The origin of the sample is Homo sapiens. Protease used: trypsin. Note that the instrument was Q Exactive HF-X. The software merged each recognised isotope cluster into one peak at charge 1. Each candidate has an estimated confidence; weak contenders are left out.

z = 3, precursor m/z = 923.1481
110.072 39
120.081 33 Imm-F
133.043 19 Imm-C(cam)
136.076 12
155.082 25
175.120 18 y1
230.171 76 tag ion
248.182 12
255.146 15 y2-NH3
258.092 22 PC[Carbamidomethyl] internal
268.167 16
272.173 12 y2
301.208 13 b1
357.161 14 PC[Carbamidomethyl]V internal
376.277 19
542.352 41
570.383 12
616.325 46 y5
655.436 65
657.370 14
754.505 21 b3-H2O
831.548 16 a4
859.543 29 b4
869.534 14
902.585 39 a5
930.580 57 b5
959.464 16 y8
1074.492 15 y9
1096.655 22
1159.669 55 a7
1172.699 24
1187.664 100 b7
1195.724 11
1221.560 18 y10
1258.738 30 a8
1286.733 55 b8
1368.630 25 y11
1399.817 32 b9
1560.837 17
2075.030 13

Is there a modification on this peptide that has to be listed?
Yes. Modification(s): a TMT 6/10/11-plex tag on the N-terminus, a TMT 6/10/11-plex tag on K2, carbamidomethylation on C7 and carbamidomethylation on C18.

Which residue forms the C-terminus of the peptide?
Arginine [R].

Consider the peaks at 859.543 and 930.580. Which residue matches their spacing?
The gap comes to 71.037. The residue that fits is alanine (A), residue mass 71.037.

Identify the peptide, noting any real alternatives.
[TMT6plex]-AK[TMT6plex]NSAPC[Carbamidomethyl]VIFFDEVDALC[Carbamidomethyl]PR
Match confidence: 0.99

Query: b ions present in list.
b1, b4, b5, b7, b8 and b9.

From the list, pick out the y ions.
y1, y2, y5, y8, y9, y10 and y11.